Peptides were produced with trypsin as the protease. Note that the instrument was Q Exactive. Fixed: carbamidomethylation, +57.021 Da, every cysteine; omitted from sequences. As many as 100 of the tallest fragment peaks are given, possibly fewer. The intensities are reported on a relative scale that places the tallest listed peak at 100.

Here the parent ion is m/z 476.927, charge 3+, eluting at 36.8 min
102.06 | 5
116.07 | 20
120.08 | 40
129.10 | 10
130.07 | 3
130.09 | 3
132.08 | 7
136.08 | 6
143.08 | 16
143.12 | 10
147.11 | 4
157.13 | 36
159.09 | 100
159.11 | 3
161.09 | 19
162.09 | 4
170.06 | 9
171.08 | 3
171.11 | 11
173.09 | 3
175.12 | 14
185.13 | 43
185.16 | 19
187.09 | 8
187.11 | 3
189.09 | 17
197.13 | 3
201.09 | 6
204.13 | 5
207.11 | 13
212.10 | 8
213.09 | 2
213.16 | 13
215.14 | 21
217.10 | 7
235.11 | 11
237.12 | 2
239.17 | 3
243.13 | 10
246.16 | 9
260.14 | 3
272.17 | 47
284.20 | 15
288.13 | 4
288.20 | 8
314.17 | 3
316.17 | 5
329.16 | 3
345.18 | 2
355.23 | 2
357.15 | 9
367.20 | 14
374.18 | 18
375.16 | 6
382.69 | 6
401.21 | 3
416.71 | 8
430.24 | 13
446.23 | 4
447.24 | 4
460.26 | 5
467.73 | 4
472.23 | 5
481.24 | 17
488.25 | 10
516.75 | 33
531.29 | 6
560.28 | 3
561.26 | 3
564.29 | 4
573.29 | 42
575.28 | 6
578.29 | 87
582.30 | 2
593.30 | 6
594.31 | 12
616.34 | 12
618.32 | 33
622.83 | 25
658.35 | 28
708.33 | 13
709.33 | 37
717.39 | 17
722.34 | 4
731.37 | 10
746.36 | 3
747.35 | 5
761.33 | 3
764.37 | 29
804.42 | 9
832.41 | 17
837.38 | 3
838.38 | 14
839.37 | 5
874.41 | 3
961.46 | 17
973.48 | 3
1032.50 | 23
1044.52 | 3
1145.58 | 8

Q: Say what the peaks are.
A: 102.06 Imm-E | 157.13 a2+ | 175.12 y1+ | 185.13 b2+ | 272.17 y2+ | 284.20 b3+ | 314.17 LAE internal | 345.18 TDK internal | 355.23 AVLA internal | 401.21 y3+ | 416.71 y7++ | 472.23 y8-H2O++ | 481.24 y8++ | 488.25 y4+ | 516.75 y9++ | 564.29 y10-H2O++ | 573.29 y10++ | 616.34 y5+ | 622.83 y11++ | 658.35 y12++ | 731.37 y6+ | 832.41 y7+ | 961.46 y8+ | 1032.50 y9+ | 1145.58 y10+

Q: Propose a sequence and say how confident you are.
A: {"IAVLAETDKSEPR": "99%"}
Apparently also in the isolation window: STWPNYGK, 2+, precursor 476.73. Ions: 147.11 y1+ | 189.09 b2+ | 204.13 y2+ | 367.20 y3+ | 375.16 b3+ | 578.29 y5+ | 764.37 y6+